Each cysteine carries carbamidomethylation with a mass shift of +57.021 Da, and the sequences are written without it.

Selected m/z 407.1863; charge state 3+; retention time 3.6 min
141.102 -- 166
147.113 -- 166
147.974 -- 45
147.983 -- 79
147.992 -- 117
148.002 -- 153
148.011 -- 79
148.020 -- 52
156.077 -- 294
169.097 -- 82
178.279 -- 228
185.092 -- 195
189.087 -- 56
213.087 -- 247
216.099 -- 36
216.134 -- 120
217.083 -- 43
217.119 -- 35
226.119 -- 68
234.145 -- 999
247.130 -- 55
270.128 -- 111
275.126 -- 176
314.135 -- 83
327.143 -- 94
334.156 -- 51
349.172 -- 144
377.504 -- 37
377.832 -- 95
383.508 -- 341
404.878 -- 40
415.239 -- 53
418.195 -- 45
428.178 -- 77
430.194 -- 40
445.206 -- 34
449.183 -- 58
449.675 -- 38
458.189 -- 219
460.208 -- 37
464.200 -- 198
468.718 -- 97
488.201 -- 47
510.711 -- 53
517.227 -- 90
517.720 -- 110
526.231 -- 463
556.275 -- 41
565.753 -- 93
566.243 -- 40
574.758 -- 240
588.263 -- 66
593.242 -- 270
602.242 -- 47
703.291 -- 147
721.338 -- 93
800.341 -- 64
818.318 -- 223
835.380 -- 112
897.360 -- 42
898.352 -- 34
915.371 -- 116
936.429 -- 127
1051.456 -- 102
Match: APDTNKEDDSK (secure, 99%)
Modifications: none
Theoretical neutral mass: 1218.5364 Da
Cleavages seen: 10 of 10
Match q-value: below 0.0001
Organism: Homo sapiens
Measured neutral mass: 1218.537 Da
Order not shown by the fragments: none
Annotated peaks:
141.102 -- 166 a2+
147.113 -- 166 y1+
147.974 -- 45 none
147.983 -- 79 none
147.992 -- 117 none
148.002 -- 153 none
148.011 -- 79 none
148.020 -- 52 none
156.077 -- 294 none
169.097 -- 82 b2+
178.279 -- 228 none
185.092 -- 195 int(PD-CO)
189.087 -- 56 int(DT-CO)
213.087 -- 247 int(PD)
216.099 -- 36 int(TN)
216.134 -- 120 y2-H2O+
217.083 -- 43 int(DT)
217.119 -- 35 y2-NH3+
226.119 -- 68 none
234.145 -- 999 y2+
247.130 -- 55 none
270.128 -- 111 none
275.126 -- 176 none
314.135 -- 83 int(PDT)
327.143 -- 94 none
334.156 -- 51 none
349.172 -- 144 y3+
377.504 -- 37 none
377.832 -- 95 none
383.508 -- 341 y10+++
404.878 -- 40 none
415.239 -- 53 none
418.195 -- 45 y7++
428.178 -- 77 int(PDTN)
430.194 -- 40 none
445.206 -- 34 none
449.183 -- 58 none
449.675 -- 38 none
458.189 -- 219 none
460.208 -- 37 y8-NH3++
464.200 -- 198 y4+
468.718 -- 97 y8++
488.201 -- 47 int(KEDD)
510.711 -- 53 none
517.227 -- 90 y9-H2O++
517.720 -- 110 y9-NH3++
526.231 -- 463 y9++
556.275 -- 41 int(PDTNK)
565.753 -- 93 y10-H2O++
566.243 -- 40 y10-NH3++
574.758 -- 240 y10++
588.263 -- 66 none
593.242 -- 270 y5+
602.242 -- 47 none
703.291 -- 147 none
721.338 -- 93 y6+
800.341 -- 64 none
818.318 -- 223 none
835.380 -- 112 y7+
897.360 -- 42 none
898.352 -- 34 none
915.371 -- 116 none
936.429 -- 127 y8+
1051.456 -- 102 y9+

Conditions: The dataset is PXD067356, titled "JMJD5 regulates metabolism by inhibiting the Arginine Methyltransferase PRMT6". Species in the dataset: Homo sapiens and Mus musculus. The study asks how the dioxygenase JMJD5 acts on its targets and identifies arginine hydroxylation of ISY1, which then inhibits PRMT6. These runs analyse ISY1 in the presence of wild-type or catalytically dead JMJD5, in triplicate, presumably to detect the JMJD5-dependent hydroxylation. Sample conditions: genotype: JMJD5 catalytically dead mutant. Protease for the digest: trypsin. Spectra from Orbitrap Fusion Lumos, fragmentation method HCD.